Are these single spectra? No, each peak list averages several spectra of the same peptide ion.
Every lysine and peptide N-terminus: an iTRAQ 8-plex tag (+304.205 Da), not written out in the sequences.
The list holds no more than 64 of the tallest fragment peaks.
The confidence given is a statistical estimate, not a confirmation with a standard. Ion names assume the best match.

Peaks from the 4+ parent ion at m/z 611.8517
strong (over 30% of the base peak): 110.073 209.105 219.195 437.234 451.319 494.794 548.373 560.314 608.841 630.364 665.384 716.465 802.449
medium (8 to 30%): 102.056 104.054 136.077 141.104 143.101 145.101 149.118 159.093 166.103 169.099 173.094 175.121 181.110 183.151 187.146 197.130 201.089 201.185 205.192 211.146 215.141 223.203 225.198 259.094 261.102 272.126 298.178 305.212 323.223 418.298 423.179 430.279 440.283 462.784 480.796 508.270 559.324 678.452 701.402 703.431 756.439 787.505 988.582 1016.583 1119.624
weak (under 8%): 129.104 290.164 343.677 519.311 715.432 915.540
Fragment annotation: imm E (102.056), imm M (104.054), y1 (175.121), AAE internal (272.126), tag ion (305.212), y4 (430.279), b6²⁺ (494.794), y5 (559.324), b7²⁺ (560.314), b8²⁺ (608.841), y6 (630.364), b9²⁺ (665.384), y7 (701.402), b11-H2O²⁺ (756.439), y8 (802.449), y9 (915.540), b6 (988.582), y10 (1016.583), b7 (1119.624)
Best candidate: RLEGVEMPLVTLTAAEALAR (prob. 0.99)
PTMs: only the fixed ones
Theoretical neutral mass: 2443.3775 Da
Matched intensity: 39%
Backbone bonds with an ion: 12 of 19
Source protein: Uncharacterized protein YhfG (yhfG, P0ADX5)
Species: Escherichia coli

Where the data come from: Sample from Escherichia coli. Fragmentation method: HCD.